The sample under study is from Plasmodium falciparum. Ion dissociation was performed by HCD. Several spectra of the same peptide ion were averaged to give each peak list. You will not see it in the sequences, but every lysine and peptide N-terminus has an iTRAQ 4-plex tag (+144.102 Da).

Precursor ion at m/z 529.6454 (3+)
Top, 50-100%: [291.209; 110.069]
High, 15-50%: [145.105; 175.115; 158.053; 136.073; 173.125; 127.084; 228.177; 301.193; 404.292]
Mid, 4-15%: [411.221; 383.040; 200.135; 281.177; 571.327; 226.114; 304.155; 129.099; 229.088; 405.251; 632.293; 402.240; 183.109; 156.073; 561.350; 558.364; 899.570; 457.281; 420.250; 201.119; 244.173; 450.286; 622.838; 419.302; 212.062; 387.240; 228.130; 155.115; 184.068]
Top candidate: VVNNLNIDNKR (strong, 90%)
Calculated mass: 1585.9144 Da | Intensity explained: 21% | Backbone bonds with an ion: 6 of 10
Identified fragments:
mz,ion
145.105,cleaved tag
175.115,y1+
244.173,b1+
281.177,y3++
457.281,b3+
561.350,y3+
571.327,b4+
622.838,y9++